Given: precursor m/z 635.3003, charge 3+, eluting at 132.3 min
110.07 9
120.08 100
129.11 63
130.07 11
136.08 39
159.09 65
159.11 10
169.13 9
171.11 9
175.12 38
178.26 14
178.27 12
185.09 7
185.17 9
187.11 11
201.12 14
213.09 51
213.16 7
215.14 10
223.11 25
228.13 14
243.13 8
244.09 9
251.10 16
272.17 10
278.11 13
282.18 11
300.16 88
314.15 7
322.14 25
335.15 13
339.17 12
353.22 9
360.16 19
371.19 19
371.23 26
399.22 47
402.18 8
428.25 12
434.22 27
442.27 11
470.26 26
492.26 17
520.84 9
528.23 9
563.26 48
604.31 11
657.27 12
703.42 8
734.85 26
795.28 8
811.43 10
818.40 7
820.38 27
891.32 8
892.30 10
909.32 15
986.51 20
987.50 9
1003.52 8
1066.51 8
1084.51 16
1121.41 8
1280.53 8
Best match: LSVQPVTDDEWAEVC[Carbamidomethyl]R - 99%
Modified residues: carbamidomethylation on C15; Elemental formula: C81H126N22O29S; Calculated mass: 1902.8782 Da; Cleavages seen: 8 of 15; Protein: Hypothetical conserved protein (RHE_CH03900, Q2K3E0); Position in protein: 119-134; Protein's organism: Rhizobium etli; Measured neutral mass: 1902.879 Da; Order not shown by the fragments: L1-S2, V3-Q4, P5-V6, T7-E10, W11-A12
Fragment matches:
immonium W: 159.09
y1: 175.12
b2: 201.12
b3-H2O: 282.18
internal AEV: 300.16
y2: 335.15
y6-NH3++: 402.18
b4: 428.25
y3: 434.22
internal PVTDD: 528.23
y4: 563.26
internal PVTDDE: 657.27
y6: 820.38
b10-H2O: 1066.51
b10: 1084.51
y10: 1280.53

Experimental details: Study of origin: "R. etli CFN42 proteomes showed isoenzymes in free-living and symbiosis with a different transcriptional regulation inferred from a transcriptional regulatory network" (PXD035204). Source species: Rhizobium etli CFN 42. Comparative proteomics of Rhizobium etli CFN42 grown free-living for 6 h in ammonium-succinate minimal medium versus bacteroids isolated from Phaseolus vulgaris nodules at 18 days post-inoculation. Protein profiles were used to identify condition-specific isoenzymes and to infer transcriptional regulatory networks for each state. The sample: strain: CFN42; material: free-living cells; setting: free-living culture; time: 6 h growth; medium: minimal medium with ammonium chloride and succinate. For digestion, trypsin was used. Peptides were fragmented with HCD and the spectra were recorded on LTQ.